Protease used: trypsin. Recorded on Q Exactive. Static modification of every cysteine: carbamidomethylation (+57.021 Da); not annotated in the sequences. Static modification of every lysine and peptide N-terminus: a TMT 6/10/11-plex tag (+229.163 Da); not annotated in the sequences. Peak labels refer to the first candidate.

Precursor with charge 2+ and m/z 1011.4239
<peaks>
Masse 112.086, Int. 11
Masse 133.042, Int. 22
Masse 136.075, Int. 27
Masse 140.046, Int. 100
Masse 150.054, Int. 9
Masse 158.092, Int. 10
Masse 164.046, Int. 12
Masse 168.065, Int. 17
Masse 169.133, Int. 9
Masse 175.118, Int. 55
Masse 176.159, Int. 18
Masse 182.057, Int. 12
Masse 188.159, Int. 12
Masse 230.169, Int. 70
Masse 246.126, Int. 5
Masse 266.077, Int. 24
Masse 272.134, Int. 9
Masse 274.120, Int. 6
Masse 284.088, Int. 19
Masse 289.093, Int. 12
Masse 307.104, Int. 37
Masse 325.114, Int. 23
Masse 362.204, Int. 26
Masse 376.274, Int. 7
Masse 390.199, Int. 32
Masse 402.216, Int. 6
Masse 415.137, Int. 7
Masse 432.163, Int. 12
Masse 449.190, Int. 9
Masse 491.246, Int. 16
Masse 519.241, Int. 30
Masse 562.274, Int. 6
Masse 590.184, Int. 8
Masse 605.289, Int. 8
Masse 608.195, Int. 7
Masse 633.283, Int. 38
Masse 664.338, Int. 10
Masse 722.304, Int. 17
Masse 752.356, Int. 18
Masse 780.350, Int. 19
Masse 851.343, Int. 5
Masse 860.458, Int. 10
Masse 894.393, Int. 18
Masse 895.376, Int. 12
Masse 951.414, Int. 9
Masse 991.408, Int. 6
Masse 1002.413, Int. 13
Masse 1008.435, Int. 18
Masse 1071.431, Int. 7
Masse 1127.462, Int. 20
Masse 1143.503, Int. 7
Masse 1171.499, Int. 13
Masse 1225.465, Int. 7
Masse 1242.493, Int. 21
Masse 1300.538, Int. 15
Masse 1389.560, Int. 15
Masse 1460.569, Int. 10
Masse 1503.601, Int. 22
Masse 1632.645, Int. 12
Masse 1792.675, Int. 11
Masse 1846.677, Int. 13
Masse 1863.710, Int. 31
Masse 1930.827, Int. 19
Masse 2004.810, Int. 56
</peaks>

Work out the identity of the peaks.
175.12 → y1
449.19 → y3
562.27 → y4
722.30 → y5
851.34 → y6
1071.43 → y8
1242.49 → y10
1389.56 → y11
1503.60 → y12
1632.65 → y13
390.20 → b1
519.24 → b2
633.28 → b3
780.35 → b4
894.39 → b5
951.41 → b6
1008.44 → b7
1171.50 → b8
1300.54 → b9
1460.57 → b10
158.09 → y1-NH3
272.13 → y2-NH3
432.16 → y3-NH3
1225.47 → y10-NH3
991.41 → b7-NH3
362.20 → a1
491.25 → a2
605.29 → a3
752.36 → a4
1143.50 → a8
1002.41 → parent-H2O++
246.13 → int(CI-CO)
274.12 → int(CI)
112.09 → immonium R-NH3
133.04 → immonium C(cam)
136.08 → immonium Y
230.17 → tag ion

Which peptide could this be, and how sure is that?
CENFNGGYQ(+0.98)CICNR [99%]

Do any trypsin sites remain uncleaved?
The peptide contains none.